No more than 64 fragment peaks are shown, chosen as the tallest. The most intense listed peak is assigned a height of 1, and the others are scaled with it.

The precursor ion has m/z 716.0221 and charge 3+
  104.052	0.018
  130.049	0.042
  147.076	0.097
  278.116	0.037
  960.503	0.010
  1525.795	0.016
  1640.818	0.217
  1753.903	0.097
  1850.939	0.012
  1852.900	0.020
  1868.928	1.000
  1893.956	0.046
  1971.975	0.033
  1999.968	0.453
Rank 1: VGEDTIRRIEELNDLDMQ
Match confidence: probable
Modified residues: none | Molecular formula: C88H148N26O34S | Bond coverage: 5 of 17 | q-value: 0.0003 | Protein: Heparan-sulfate 6-O-sulfotransferase (HS6ST1, A0ABI0P2Y5) | Protein positions: 329-346 | Protein's organism: Bos taurus | Stretches of unproven order: V1-N13
Marked peaks: 104.052 imm M; 130.049 y1-NH3; 147.076 y1; 278.116 y2; 1525.795 b13; 1640.818 b14; 1753.903 b15; 1868.928 b16; 1971.975 a17; 1999.968 b17

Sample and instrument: This one is from Bos taurus. Immunopeptidomics of Theileria parva-infected bovine lymphocyte cell lines with defined BoLA genotypes, to identify parasite peptides presented by BoLA-I and BoLA-DR as candidate T-cell antigens. These runs hold BoLA-DR (ILA-21) eluted peptides from individual cell lines, split into pooled odd and even HPLC fractions. Data were acquired on peptides that had not been treated with a protease.